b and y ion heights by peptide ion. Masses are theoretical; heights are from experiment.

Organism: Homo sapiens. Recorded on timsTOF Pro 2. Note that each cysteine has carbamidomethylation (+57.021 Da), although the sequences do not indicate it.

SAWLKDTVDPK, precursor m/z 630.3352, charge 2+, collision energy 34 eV
244.166 55% "y2"
345.156 100% "b3"
458.240 39% "b4"
559.309 26% "y5"
674.336 12% "y6"
701.362 12% "b6"
802.409 56% "b7"
802.430 46% "y7"
1101.594 27% "y9"
1113.557 15% "b10"

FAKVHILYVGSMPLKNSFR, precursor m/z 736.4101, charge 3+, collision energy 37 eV
219.113 98% "b2"
322.187 88% "y2"
431.251 44% "y7²⁺"
540.287 48% "y9²⁺"
568.798 92% "y10²⁺"
608.348 48% "b11²⁺"
992.535 94% "y8"
1079.567 21% "y9"
1136.588 100% "y10"

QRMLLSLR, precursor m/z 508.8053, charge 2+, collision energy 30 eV
285.167 49% "b2"
288.203 38% "y2"
416.207 64% "b3"
529.292 23% "b4"
601.403 58% "y5"
729.408 100% "b6"
732.444 61% "y6"
842.492 22% "b7"

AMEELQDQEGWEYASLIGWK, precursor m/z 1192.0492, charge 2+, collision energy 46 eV
333.192 57% "y2"
390.214 100% "y3"
461.170 24% "b4"
503.298 47% "y4"
574.254 73% "b5"
616.382 56% "y5"
702.313 12% "b6"
703.414 11% "y6"
774.451 25% "y7"
817.340 11% "b7"
937.514 63% "y8"
945.398 11% "b8"
1066.557 11% "y9"
1074.441 12% "b9"
1309.658 24% "y11"
1438.700 11% "y12"
1446.584 24% "b12"
1680.685 32% "b14"
1681.786 11% "y14"

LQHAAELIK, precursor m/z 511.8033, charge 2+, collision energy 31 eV
502.324 30% "y4"
521.283 34% "b5"
573.361 37% "y5"
644.398 97% "y6"
650.326 66% "b6"
763.410 55% "b7"
781.457 100% "y7"

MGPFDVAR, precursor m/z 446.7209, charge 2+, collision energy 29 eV
175.119 13% "y1"
246.156 33% "y2"
345.224 44% "y3"
460.251 79% "y4"
607.320 100% "y5"
704.373 17% "y6"
761.394 33% "y7"

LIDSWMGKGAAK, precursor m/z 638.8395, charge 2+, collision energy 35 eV
227.175 40% "b2"
289.187 15% "y3"
342.202 46% "b3"
346.208 16% "y4"
474.303 18% "y5"
531.325 57% "y6"
662.365 87% "y7"
935.477 100% "y9"
1050.504 16% "y10"
1130.566 64% "b11"
1163.588 15% "y11"

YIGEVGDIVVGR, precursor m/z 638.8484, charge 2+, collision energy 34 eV
277.155 30% "b2"
334.176 45% "b3"
430.277 51% "y4"
463.219 56% "b4"
543.361 63% "y5"
658.388 12% "y6"
715.410 71% "y7"
814.478 44% "y8"
943.521 43% "y9"
1000.542 100% "y10"

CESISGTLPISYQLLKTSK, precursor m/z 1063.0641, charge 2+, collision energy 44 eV
290.081 59% "b2"
335.193 41% "y3"
377.113 100% "b3"
463.287 43% "y4"
577.229 41% "b5"
1067.609 74% "y9"
1277.746 43% "y11"
1390.830 41% "y12"
1549.757 43% "b14"

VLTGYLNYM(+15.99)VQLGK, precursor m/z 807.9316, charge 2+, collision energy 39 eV
314.207 67% "b3"
445.277 86% "y4"
534.292 39% "b5"
544.345 17% "y5"
647.376 15% "b6"
691.381 56% "y6"
761.419 32% "b7"
854.444 58% "y7"
968.487 50% "y8"
1081.571 36% "y9"
1244.634 15% "y10"
1301.656 100% "y11"
1402.703 39% "y12"